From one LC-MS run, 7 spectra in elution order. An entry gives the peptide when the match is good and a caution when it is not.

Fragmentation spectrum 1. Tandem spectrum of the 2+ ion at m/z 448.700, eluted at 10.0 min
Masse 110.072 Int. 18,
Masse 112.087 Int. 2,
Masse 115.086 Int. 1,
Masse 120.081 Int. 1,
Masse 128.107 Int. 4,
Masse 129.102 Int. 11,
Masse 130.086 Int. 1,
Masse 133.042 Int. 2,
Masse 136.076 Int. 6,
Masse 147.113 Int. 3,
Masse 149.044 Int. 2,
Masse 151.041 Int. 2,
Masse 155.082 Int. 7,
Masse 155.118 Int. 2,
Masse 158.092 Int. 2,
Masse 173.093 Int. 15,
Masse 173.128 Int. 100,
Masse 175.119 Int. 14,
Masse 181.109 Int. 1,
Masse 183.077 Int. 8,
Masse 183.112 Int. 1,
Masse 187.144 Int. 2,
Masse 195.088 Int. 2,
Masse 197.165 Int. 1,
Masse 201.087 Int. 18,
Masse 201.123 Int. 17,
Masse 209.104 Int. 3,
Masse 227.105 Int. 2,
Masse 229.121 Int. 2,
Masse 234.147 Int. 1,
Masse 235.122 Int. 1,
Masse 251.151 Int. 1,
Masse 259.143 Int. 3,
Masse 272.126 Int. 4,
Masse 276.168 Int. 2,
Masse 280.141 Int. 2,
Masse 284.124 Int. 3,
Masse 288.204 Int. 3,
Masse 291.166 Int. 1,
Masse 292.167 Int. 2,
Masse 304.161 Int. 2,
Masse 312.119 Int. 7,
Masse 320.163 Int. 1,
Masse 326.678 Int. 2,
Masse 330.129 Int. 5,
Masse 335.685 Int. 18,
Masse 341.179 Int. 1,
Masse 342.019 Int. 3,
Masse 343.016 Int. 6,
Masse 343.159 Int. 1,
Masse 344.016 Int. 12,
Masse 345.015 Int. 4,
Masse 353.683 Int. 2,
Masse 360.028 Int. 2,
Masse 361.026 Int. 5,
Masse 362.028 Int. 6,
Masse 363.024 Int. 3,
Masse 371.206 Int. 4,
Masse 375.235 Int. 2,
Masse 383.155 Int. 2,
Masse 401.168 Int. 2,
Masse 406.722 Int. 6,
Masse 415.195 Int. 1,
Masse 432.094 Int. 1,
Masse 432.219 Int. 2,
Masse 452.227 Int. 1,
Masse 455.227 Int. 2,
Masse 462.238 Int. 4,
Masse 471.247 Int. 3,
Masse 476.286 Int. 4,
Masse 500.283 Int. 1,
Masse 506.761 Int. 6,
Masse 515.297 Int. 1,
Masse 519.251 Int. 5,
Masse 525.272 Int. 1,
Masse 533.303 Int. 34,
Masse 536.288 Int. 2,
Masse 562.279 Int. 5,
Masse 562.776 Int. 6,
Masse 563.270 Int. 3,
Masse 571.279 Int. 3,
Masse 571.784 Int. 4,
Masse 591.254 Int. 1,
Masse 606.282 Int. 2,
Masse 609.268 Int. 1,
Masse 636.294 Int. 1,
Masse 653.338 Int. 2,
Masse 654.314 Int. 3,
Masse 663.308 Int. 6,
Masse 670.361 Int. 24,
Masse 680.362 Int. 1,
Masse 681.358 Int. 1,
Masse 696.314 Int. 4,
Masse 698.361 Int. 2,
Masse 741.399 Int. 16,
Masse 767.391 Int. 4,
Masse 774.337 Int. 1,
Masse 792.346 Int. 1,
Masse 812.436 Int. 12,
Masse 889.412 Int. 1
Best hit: AEC[Carbamidomethyl]YTPR
Estimated confidence: 0.80
Other candidates: none in contention
Matched peaks: y1 at 175.119; y4 at 536.288; y5 at 696.314; b2 at 201.087; y1-NH3 at 158.092; y4-NH3 at 519.251; b2-H2O at 183.077; a2 at 173.093; immonium R-NH3 at 112.087; immonium C(cam) at 133.042; immonium Y at 136.076

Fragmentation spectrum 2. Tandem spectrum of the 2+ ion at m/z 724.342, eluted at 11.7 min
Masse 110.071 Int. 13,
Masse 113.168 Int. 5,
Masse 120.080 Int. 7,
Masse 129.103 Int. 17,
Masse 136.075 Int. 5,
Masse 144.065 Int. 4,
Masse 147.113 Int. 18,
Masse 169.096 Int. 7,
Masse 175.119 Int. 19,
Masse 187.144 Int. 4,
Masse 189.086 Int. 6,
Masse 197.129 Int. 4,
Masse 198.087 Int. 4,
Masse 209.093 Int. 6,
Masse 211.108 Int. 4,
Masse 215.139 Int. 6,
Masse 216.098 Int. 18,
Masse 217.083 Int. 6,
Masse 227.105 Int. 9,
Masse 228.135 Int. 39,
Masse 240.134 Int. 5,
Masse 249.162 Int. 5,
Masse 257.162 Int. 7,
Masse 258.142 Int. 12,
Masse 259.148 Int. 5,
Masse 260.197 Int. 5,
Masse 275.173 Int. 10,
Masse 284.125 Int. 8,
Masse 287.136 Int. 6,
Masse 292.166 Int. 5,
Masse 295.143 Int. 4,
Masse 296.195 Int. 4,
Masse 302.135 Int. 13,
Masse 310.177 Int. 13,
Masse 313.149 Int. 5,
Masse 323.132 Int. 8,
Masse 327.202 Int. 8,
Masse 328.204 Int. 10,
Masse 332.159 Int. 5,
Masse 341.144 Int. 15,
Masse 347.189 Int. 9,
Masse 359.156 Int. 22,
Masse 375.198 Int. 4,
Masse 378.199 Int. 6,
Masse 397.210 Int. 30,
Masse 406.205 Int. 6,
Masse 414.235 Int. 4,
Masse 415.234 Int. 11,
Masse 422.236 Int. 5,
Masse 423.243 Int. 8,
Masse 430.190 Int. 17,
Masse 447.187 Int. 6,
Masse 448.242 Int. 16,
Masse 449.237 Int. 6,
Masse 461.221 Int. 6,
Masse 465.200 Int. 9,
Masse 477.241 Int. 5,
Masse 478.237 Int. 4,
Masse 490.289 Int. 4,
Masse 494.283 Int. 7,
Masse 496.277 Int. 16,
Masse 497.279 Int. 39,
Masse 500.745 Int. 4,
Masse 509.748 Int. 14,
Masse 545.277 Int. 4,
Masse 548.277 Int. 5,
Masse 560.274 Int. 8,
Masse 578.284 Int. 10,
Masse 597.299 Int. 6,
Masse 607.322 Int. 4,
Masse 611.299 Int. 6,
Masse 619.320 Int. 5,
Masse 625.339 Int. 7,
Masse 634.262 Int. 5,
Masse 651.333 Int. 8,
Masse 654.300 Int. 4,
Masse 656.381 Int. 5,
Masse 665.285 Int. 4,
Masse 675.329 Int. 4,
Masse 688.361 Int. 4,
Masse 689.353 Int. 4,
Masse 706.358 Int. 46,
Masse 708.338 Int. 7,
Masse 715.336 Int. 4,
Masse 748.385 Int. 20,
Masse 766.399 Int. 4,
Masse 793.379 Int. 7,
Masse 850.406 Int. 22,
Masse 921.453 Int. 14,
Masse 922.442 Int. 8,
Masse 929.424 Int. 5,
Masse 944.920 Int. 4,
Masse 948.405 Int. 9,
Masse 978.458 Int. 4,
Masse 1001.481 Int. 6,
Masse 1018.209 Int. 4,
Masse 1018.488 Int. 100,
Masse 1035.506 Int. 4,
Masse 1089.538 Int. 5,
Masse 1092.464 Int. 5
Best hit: [Acetyl]-TTNAPAGSSAAAGSSR
Estimated confidence: 0.99
Other candidates: none in contention
From protein: Vesicle-associated membrane protein 3 (VAMP3, Q2KJD2)
Location: 2-17
Matched peaks: y1 at 175.119; y4 at 406.205; y5 at 477.241; y6 at 548.277; y7 at 619.320; y9 at 793.379; y10 at 850.406; y11(2+) at 461.221; y12 at 1018.488; y12(2+) at 509.748; y13 at 1089.538; b1 at 144.065; b3 at 359.156; b4 at 430.190; y3-NH3 at 332.159; y12-H2O(2+) at 500.745; b2-H2O at 227.105; b3-H2O at 341.144; precursor-H2O(2+) at 715.336; int AGS-H2O at 198.087; int AGS at 216.098; int APA at 240.134; int TNA at 287.136; int PAGS at 313.149

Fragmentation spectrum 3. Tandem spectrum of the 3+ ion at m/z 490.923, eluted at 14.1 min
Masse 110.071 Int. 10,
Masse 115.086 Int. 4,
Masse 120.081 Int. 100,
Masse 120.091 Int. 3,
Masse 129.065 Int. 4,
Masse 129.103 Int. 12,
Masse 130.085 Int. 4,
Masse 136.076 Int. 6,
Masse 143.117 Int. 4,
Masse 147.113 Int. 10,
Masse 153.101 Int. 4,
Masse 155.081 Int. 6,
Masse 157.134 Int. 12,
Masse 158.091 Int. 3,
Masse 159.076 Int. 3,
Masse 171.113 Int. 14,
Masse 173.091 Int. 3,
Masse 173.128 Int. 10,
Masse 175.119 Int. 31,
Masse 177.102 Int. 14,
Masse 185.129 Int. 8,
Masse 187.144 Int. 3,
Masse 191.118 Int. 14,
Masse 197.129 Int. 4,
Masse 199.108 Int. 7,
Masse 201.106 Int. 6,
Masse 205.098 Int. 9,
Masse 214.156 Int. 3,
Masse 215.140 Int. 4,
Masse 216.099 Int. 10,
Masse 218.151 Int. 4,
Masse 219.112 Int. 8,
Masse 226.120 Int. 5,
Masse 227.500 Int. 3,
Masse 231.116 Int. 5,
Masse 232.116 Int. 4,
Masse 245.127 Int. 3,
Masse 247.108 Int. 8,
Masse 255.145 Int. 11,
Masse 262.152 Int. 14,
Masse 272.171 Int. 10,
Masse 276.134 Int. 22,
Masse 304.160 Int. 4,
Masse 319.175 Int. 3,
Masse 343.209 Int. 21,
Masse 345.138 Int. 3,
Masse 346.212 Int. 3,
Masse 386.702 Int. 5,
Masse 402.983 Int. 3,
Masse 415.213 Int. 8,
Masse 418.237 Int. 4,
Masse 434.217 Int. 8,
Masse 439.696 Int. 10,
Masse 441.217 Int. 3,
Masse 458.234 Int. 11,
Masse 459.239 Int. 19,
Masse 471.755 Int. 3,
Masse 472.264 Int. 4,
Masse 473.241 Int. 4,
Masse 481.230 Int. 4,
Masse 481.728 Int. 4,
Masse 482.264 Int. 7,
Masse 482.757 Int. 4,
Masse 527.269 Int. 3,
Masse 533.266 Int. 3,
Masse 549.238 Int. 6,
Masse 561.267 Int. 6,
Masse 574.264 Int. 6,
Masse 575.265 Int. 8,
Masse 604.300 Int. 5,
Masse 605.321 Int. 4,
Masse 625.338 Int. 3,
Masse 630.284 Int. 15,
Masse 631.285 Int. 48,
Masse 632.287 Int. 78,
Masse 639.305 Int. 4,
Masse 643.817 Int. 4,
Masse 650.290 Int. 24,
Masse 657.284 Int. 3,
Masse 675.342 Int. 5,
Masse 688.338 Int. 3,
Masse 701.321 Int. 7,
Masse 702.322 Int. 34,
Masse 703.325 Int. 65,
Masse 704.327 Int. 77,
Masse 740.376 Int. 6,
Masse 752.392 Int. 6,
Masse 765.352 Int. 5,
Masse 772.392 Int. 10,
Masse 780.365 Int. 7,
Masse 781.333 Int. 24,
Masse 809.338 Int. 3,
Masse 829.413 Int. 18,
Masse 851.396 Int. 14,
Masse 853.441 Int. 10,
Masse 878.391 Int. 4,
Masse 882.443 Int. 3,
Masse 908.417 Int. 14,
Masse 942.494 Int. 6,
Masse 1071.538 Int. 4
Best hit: LASQELGPAADKDR
Estimated confidence: 0.90
Other candidates: none in contention
From protein: BICD cargo adaptor 2 (BICD2, G3N3P0)
Location: 637-650
Matched peaks: y1 at 175.119; y3 at 418.237; y4 at 533.266; y5 at 604.300; y6 at 675.342; y7 at 772.392; y7(2+) at 386.702; y8 at 829.413; y8(2+) at 415.213; y9 at 942.494; y9(2+) at 471.755; y10 at 1071.538; y12(2+) at 643.817; b2 at 185.129; y1-NH3 at 158.091; y10-H2O(2+) at 527.269; a2 at 157.134

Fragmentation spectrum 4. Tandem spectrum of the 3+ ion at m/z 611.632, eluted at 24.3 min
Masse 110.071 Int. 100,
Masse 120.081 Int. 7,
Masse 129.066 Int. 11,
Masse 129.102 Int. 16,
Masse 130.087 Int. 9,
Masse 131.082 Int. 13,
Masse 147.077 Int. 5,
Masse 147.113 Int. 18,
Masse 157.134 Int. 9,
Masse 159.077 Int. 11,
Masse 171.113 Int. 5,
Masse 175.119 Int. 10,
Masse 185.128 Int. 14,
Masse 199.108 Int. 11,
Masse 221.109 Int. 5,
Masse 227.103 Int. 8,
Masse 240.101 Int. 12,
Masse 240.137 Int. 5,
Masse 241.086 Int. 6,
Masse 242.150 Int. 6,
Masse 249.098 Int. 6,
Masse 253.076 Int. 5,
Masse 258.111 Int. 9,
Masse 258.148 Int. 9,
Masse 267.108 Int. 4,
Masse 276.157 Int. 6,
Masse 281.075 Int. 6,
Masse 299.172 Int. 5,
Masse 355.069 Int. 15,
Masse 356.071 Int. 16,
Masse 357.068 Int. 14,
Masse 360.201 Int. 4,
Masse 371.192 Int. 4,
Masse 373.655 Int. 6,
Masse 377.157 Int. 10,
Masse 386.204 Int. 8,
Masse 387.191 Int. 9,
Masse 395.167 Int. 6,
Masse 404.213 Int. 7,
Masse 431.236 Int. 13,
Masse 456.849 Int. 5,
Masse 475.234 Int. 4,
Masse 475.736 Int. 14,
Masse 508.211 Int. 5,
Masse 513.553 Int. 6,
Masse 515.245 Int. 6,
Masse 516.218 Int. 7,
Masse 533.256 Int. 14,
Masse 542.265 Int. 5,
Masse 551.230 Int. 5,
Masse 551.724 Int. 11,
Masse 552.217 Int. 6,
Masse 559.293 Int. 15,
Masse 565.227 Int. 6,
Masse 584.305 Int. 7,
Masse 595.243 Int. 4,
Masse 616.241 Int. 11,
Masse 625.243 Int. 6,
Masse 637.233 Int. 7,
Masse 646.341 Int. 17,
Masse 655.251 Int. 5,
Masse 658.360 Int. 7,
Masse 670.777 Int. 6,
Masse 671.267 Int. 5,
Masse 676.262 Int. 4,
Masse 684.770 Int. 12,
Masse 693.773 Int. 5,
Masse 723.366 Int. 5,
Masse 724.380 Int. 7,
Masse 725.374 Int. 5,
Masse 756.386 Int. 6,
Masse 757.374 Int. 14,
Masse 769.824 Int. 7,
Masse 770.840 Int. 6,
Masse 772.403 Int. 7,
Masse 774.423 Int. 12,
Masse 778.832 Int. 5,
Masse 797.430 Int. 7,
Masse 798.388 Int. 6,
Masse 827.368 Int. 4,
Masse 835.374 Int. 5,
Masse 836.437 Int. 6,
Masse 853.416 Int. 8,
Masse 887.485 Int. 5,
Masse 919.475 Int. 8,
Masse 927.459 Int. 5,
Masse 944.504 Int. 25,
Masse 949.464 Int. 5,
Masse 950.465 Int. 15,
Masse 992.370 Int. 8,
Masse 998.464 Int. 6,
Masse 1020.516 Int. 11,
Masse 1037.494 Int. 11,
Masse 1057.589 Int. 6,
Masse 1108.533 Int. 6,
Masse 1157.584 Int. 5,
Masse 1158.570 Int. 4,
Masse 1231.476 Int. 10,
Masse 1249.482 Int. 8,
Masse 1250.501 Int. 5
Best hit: SAQNFQHTFNVQAANR
Estimated confidence: 0.99
Other candidates: none in contention
From protein: Alpha-2-macroglobulin like 1 (A2ML1, F1MB32)
Location: 1272-1287
Matched peaks: y1 at 175.119; y3 at 360.201; y4 at 431.236; y5 at 559.293; y6 at 658.360; y7 at 772.403; y8 at 919.475; y9 at 1020.516; y10 at 1157.584; b2 at 159.077; y5-NH3 at 542.265; a2 at 131.082; int VQA at 299.172; immonium H at 110.071; immonium F at 120.081

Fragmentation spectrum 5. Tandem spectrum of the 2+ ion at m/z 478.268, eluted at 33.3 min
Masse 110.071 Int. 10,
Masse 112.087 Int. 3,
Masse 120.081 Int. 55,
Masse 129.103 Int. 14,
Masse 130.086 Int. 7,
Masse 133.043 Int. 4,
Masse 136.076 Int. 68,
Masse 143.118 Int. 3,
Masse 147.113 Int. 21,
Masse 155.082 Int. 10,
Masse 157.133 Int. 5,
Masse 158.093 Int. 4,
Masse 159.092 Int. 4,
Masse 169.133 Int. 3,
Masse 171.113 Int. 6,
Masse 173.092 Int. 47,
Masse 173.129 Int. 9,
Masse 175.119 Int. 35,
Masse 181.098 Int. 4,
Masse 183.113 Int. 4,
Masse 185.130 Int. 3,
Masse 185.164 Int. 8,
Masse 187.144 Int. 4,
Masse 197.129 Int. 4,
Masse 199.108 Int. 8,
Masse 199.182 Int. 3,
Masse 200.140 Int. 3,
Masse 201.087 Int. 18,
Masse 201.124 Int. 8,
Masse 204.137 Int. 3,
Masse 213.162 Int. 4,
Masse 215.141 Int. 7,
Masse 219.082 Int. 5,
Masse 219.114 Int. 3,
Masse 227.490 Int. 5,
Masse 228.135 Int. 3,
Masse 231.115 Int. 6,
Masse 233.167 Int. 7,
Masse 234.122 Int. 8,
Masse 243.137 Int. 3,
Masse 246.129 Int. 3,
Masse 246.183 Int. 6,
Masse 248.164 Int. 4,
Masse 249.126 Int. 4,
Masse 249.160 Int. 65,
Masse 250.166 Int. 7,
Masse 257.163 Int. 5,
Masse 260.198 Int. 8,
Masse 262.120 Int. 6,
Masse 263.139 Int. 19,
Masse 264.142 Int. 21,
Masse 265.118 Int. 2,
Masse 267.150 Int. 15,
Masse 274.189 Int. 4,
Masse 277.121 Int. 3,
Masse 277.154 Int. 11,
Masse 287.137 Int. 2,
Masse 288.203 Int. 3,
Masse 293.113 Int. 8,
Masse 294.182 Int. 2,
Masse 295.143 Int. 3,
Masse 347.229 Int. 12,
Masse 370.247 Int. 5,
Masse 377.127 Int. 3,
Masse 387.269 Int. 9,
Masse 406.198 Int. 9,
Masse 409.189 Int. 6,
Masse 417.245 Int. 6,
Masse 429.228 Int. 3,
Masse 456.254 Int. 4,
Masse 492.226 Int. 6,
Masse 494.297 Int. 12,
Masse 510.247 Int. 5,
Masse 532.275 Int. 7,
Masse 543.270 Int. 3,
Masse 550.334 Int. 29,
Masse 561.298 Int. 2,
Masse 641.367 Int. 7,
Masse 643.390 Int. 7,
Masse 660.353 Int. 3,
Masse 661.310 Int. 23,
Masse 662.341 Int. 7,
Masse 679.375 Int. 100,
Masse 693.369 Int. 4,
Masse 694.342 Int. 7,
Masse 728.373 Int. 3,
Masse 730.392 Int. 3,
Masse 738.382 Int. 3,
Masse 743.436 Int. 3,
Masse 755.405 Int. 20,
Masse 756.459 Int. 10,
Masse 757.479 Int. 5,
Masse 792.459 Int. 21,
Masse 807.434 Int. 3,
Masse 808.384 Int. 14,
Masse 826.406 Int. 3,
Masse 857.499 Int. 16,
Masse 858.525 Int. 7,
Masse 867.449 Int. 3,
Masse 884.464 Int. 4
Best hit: YIEYLVR
Estimated confidence: 0.99
Other candidates: none in contention
From protein: Collagen alpha-3(VI) chain (COL6A3, E1BB91)
Location: 2606-2612
Matched peaks: y1 at 175.119; y2 at 274.189; y3 at 387.269; y4 at 550.334; y5 at 679.375; y6 at 792.459; b2 at 277.154; b3 at 406.198; y1-NH3 at 158.093; y2-NH3 at 257.163; y3-NH3 at 370.247; y5-NH3 at 662.341; a2 at 249.160; immonium R-NH3 at 112.087; immonium Y at 136.076
Further peaks fit a co-eluting peptide: AENFFTVK/2 at m/z 478.25, with y1 at 147.113; b2 at 201.087; y2 at 246.183; y3 at 347.229; y4 at 494.297; y5 at 641.367; y6 at 755.405

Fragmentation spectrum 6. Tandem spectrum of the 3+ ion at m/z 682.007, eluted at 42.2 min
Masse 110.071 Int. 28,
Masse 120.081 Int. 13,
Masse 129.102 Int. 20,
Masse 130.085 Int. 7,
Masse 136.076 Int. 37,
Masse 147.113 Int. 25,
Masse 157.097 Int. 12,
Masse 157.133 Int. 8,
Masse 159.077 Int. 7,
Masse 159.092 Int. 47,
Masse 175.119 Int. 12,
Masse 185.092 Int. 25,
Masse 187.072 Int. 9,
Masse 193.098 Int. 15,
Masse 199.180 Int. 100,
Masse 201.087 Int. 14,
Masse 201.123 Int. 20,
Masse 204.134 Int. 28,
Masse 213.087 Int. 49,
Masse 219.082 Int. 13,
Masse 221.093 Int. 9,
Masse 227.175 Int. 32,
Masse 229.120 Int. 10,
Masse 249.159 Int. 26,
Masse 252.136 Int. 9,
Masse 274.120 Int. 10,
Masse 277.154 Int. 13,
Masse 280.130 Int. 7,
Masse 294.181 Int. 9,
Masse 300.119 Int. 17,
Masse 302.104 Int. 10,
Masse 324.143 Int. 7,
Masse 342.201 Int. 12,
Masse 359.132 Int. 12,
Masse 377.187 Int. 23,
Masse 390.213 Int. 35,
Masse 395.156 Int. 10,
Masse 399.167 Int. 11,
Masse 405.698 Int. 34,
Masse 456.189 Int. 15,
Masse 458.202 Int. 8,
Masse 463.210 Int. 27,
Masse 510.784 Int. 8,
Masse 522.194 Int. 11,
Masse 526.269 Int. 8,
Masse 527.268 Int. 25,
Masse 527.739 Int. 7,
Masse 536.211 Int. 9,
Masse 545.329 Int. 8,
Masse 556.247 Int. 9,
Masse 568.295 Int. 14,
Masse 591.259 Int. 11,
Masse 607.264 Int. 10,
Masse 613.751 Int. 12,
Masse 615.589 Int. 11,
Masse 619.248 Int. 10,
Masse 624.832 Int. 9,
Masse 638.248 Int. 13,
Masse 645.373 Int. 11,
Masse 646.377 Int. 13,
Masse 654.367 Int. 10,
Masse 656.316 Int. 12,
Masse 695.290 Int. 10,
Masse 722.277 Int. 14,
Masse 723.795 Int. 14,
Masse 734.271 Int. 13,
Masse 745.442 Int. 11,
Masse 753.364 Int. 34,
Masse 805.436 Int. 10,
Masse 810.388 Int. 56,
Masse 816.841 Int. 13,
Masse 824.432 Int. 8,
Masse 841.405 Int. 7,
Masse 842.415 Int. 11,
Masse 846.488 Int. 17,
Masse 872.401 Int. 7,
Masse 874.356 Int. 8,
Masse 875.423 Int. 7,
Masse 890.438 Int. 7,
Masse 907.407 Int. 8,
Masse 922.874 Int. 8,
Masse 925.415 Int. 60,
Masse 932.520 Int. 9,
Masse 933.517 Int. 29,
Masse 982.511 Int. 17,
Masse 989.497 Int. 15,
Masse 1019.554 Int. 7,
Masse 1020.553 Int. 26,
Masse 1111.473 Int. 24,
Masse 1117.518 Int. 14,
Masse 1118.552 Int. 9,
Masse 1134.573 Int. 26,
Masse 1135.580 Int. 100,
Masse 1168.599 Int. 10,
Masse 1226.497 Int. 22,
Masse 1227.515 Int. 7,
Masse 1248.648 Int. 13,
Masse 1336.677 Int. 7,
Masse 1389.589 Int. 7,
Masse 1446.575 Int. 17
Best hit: YLLGTC[Carbamidomethyl]PAWGTGAAVHVDR
Estimated confidence: 0.90
Other candidates: none in contention
From protein: Mitochondrial-processing peptidase subunit alpha (PMPCA, Q0P5M8)
Location: 270-288
Matched peaks: y1 at 175.119; y4 at 526.269; y8 at 824.432; y10 at 982.511; y11 at 1168.599; y13 at 1336.677; b2 at 277.154; y17-H2O(2+) at 875.423; a2 at 249.159; immonium H at 110.071; immonium Y at 136.076; immonium W at 159.092

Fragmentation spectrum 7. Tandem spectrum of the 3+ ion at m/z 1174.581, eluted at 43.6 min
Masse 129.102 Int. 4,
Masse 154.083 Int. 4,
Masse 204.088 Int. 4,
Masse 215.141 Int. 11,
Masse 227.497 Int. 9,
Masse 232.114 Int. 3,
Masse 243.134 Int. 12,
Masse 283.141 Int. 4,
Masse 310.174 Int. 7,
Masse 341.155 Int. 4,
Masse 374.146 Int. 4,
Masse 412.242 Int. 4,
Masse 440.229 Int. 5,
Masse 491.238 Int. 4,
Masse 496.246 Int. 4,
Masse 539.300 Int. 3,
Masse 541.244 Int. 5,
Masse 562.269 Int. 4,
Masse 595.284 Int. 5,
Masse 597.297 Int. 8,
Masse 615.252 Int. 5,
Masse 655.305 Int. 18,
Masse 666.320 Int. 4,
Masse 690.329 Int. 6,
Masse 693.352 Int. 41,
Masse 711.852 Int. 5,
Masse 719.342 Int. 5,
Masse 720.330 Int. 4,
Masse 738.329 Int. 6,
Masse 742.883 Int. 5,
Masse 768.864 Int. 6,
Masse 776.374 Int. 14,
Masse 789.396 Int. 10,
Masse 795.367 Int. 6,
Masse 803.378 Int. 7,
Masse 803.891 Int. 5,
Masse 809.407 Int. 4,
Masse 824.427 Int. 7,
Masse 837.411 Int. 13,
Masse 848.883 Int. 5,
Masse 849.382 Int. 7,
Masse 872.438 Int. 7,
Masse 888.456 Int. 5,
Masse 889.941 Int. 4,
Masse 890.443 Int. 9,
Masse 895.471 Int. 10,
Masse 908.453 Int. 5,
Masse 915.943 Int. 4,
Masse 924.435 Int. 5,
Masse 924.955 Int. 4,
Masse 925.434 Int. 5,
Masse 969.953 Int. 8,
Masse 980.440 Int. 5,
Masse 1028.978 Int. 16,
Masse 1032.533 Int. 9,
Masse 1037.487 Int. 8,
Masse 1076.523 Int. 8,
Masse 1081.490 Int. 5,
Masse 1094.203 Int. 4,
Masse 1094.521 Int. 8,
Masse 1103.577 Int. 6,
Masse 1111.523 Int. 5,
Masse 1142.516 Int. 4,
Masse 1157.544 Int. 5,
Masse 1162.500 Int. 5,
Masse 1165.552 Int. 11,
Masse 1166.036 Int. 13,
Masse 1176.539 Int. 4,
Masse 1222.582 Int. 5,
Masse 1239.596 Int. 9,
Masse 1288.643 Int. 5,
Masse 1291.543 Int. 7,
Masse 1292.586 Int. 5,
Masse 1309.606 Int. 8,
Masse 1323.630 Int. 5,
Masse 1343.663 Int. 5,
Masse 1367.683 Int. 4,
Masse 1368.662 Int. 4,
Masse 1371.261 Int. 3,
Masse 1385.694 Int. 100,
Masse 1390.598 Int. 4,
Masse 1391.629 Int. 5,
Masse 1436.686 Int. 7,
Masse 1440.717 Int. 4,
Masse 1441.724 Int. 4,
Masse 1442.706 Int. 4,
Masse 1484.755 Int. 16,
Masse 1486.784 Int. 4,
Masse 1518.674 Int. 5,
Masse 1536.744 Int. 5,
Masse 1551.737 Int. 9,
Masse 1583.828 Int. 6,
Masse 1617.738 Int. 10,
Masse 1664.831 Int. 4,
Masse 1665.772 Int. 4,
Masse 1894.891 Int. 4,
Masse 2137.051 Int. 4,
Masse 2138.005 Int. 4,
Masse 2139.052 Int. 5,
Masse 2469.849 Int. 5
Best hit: IEPSSSHVAEGQTLDLNC[Carbamidomethyl]VVPGQAHAQVTWYK
Estimated confidence: 0.99
Other candidates: none in contention
From protein: Basement membrane-specific heparan sulfate proteoglycan core protein (HSPG2, A0AAA9TDR0)
Location: 2162-2193
Matched peaks: y2 at 310.174; y3 at 496.246; y4 at 597.297; y6 at 824.427; y7 at 895.471; y8 at 1032.533; y9 at 1103.577; y11 at 1288.643; y12 at 1385.694; y12(2+) at 693.352; y13 at 1484.755; y13(2+) at 742.883; y14 at 1583.828; y15(2+) at 872.438; b2 at 243.134; b7 at 738.329; b8 at 837.411; b9 at 908.453; b10 at 1037.487; b11 at 1094.521; b12 at 1222.582; b13 at 1323.630; b14 at 1436.686; b15 at 1551.737; b15(2+) at 776.374; b16 at 1664.831; b17(2+) at 889.941; b18(2+) at 969.953; b20 at 2137.051; y1-H2O at 129.102; y12-H2O at 1367.683; y12-NH3 at 1368.662; b7-H2O at 720.330; b9-H2O at 890.443; a2 at 215.141; int PGQ at 283.141; int PGQAH at 491.238; int PSSSHV at 595.284

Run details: The sample was obtained from Bos taurus. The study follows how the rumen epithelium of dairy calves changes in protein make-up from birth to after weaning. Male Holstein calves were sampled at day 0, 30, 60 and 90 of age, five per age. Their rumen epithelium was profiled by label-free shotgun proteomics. Conditions of this sample: strain: Holstein; material: rumen epithelium. Digestion protease: trypsin. Instrument = Q Exactive HF; fragmentation = HCD.